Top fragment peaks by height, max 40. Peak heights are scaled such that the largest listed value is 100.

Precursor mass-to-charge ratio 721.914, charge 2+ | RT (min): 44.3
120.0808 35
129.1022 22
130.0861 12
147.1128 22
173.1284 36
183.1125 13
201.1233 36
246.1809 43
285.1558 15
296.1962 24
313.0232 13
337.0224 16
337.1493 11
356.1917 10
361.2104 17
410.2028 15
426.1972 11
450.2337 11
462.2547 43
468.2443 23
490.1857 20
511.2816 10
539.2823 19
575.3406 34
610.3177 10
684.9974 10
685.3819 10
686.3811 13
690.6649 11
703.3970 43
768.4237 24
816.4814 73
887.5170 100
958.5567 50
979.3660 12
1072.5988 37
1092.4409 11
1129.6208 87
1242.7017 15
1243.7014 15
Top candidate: LSLGNAALQITDVK
Estimated confidence: 0.99
PTMs: none
Calculated mass: 1441.8140 Da
Intensity explained: 78%
Cleavages seen: 12 of 13
Protein match: Programmed cell death 1 ligand 1 (CD274, Q9NZQ7)
Position in protein: 92-105
Interpreted peaks:
y1-H2O	129.1022
y1-NH3	130.0861
y1	147.1128
a2	173.1284
b2-H2O	183.1125
b2	201.1233
y2	246.1809
internal LGN	285.1558
b3-H2O	296.1962
internal LGNA	356.1917
y3	361.2104
y4	462.2547
b5-NH3	468.2443
b6-NH3	539.2823
y5	575.3406
b7-NH3	610.3177
y6-H2O	685.3819
y6	703.3970
y7	816.4814
y8	887.5170
y9	958.5567
y10	1072.5988
y11	1129.6208
y12	1242.7017
y12 isotope	1243.7014

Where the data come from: The material is from Homo sapiens. Ion dissociation was performed by HCD.